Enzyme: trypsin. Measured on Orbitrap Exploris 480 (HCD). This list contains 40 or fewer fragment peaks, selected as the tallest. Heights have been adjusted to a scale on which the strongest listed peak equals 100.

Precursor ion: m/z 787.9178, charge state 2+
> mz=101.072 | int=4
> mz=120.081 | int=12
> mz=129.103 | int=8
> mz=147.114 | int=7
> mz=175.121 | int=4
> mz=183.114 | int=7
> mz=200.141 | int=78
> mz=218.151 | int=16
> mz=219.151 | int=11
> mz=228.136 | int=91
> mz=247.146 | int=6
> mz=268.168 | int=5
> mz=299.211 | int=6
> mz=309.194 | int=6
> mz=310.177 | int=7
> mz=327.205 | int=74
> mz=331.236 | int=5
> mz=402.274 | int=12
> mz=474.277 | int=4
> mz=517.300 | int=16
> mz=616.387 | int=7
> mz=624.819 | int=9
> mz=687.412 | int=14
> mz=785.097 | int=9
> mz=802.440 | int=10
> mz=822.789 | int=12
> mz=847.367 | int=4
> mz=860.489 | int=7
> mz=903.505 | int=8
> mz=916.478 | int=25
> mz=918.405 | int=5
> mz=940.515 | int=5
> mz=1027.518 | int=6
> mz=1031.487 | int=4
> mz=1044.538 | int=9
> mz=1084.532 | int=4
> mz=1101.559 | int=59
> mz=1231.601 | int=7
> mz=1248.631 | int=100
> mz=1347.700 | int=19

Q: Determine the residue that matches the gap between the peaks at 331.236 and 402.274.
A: The gap amounts to 71.038; the matching residue is alanine (A) at residue mass 71.037.

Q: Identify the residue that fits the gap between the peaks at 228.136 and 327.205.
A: Delta = 99.069; match: valine (V) (residue mass 99.068).

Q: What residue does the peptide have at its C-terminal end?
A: Lysine (K)

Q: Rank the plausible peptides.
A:
- NLVFGQNDAVDAIAK	0.99

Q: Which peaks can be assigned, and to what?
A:
ion	m/z
y1+	147.114
y2+	218.151
y3+	331.236
y4+	402.274
y5+	517.300
y7+	687.412
y8+	802.440
y9+	916.478
y10+	1044.538
y11+	1101.559
y12+	1248.631
y12++	624.819
y13+	1347.700
b2+	228.136
b3+	327.205
b4+	474.277
y1-H2O+	129.103
y10-NH3+	1027.518
y11-NH3+	1084.532
y12-NH3+	1231.601
b3-H2O+	309.194
b3-NH3+	310.177
a2+	200.141
a3+	299.211
internal VF-CO	219.151
internal VF	247.146
Imm-Q	101.072
Imm-F	120.081

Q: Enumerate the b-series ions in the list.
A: b2, b3 and b4.